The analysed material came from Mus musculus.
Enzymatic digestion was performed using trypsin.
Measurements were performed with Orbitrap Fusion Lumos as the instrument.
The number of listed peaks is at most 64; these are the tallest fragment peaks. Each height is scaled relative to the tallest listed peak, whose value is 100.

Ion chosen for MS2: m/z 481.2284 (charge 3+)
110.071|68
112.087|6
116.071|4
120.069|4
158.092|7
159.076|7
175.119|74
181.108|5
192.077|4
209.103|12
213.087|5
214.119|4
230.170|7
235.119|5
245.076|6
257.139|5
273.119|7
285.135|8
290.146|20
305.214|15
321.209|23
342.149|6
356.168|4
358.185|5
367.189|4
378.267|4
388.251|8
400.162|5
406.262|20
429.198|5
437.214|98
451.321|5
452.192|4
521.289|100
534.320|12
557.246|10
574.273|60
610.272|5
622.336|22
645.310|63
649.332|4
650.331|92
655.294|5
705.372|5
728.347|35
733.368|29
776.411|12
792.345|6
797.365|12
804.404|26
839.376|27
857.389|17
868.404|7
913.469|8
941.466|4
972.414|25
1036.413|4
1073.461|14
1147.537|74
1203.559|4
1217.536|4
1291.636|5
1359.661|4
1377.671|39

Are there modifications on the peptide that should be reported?
Yes, it has a TMTpro tag on the N-terminus and oxidation on M4.

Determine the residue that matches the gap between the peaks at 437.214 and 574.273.
Delta = 137.059; match: histidine (H) (residue mass 137.059).

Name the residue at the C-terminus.
Arginine, R.

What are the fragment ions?
175.119 y1 | 290.146 y2 | 437.214 y3 | 574.273 y4 | 645.310 y5 | 792.345 y6 | 1036.413 y8 | 406.262 b1 | 521.289 b2 | 650.331 b3 | 797.365 b4 | 868.404 b5 | 158.092 y1-NH3 | 273.119 y2-NH3 | 557.246 y4-NH3 | 728.347 y6-CH4SO | 857.389 y7-CH4SO | 452.192 y7-H2O(2+) | 972.414 y8-CH4SO | 733.368 b4-CH4SO | 804.404 b5-CH4SO | 941.466 b6-CH4SO | 1203.559 b8-CH4SO | 378.267 a1 | 622.336 a3 | 181.108 AH-CO internal | 209.103 AH internal | 245.076 DE internal | 257.139 HF-CO internal | 285.135 HF internal | 400.162 HFD internal | 110.071 Imm-H | 112.087 Imm-R-NH3 | 305.214 tag ion

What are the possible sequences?
1. [TMTpro]-TDEM[Oxidation]AHFDR - very high

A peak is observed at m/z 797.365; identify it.
For m/z 797.365, the assignment is b4: the first 4 residues (TDEM), charge 1+.

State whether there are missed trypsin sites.
Count: 0.

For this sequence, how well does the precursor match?
Expected m/z 481.2282; deviation +0.4 ppm.